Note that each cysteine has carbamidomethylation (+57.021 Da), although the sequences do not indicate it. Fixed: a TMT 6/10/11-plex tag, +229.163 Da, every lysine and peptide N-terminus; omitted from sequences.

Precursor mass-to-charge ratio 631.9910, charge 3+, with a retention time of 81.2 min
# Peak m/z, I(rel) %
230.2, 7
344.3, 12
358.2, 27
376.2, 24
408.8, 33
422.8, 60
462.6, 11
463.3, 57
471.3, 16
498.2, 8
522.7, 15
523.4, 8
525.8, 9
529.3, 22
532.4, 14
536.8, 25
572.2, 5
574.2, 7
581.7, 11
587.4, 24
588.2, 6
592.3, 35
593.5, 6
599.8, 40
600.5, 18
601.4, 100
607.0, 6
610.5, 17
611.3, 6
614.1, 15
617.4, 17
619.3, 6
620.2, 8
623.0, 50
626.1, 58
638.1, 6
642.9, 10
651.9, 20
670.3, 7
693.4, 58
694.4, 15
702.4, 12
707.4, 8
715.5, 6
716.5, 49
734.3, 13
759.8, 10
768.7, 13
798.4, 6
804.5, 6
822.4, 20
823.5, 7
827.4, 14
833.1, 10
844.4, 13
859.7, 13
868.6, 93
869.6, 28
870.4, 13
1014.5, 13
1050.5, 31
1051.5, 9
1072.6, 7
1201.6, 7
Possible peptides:
1) ERAEEPMETESK (confidence 0.99)
Mods: only the fixed ones
Elemental formula: C73[13C]8H134N18[15N]2O29S
Theoretical neutral mass: 1892.9555 Da
Intensity explained: 56%
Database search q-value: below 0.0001
From protein: Chromodomain-helicase-DNA-binding protein 4 (Chd4, E9PU01)
Precursor neutral mass: 1892.951 Da
Residues whose order the peaks leave open: R2-E4
Peak identities: 358.2 [y1-H2O or b4^2+] | 376.2 [y1] | 422.8 [b5^2+] | 463.3 [y2] | 471.3 [b6^2+] | 498.2 [b2-NH3] | 525.8 [y7^2+] | 536.8 [b7^2+] | 592.3 [y3] | 593.5 [y3 iso1] | 601.4 [b8^2+] | 626.1 [p-H2O^3+] | 642.9 [b9-H2O^2+] | 651.9 [b9^2+] | 693.4 [y4] | 694.4 [y4 iso1] | 707.4 [b10-H2O^2+] | 715.5 [b4] | 716.5 [b10^2+] | 759.8 [b11^2+] | 768.7 [y11^2+] | 804.5 [y5-H2O] | 822.4 [y5] | 823.5 [y5 iso1] | 827.4 [b5-NH3] | 844.4 [b5] | 1050.5 [y7] | 1051.5 [y7 iso1] | 1072.6 [b7] | 1201.6 [b8]

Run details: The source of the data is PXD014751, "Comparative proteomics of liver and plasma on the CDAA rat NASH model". Species: Rattus norvegicus. Recorded for this sample: strain: Han Wistar (RjHan:WI); time: 12 weeks on diet; diet: CDAA and CSAA animals mixed in one TMT plex. The protease here was trypsin. Note that the data were acquired on Orbitrap Fusion Lumos with CID fragmentation. Expect fragment mass errors of up to 0.5 m/z.